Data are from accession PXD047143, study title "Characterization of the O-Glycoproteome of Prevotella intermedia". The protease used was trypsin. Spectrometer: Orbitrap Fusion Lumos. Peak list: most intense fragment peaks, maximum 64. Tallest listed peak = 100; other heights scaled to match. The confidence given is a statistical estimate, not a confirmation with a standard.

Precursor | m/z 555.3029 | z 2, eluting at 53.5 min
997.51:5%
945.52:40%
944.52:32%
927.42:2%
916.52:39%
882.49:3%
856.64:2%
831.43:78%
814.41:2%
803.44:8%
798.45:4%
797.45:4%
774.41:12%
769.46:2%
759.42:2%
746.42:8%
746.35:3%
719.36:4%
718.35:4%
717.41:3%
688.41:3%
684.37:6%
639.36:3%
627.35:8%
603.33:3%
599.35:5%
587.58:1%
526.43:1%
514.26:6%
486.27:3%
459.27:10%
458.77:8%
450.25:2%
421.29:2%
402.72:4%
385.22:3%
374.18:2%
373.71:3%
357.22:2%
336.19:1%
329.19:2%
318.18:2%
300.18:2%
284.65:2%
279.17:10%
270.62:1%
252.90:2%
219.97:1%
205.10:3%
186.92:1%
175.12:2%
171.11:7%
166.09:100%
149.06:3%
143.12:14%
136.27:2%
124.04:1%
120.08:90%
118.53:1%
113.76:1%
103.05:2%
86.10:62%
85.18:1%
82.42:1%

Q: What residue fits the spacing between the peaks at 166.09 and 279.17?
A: The spacing comes out at 113.08. That corresponds to leucine or isoleucine (L/I), residue mass 113.08.

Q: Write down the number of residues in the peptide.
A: Its length is 9 residues.

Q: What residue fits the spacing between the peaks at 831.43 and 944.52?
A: The separation is 113.09, consistent with leucine or isoleucine (L/I) at residue mass 113.08.

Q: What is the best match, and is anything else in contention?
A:
1. IDRELFGLF | 99%

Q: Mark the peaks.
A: [(166.09, "y1"), (120.08, "Imm-F"), (831.43, "b7"), (86.10, "Imm-L/I"), (916.52, "a8"), (944.52, "b8"), (143.12, "internal GL-CO"), (774.41, "b6"), (279.17, "y2"), (627.35, "b5"), (803.44, "a7"), (746.42, "a6"), (171.11, "internal GL"), (514.26, "b4"), (599.35, "a5"), (486.27, "a4"), (385.22, "b3"), (205.10, "internal FG"), (318.18, "y3-H2O"), (814.41, "b7-NH3"), (357.22, "a3"), (336.19, "y3")]

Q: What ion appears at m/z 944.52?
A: The ion b8 gives the peak at m/z 944.52; it corresponds to the first 8 residues (IDRELFGL), charge 1+.

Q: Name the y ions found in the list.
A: y1, y2 and y3.

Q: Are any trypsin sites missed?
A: Yes, 1: after R3.

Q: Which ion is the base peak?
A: Ion: y1. m/z: 166.09. Corresponds to the last residue (F), charge 1+.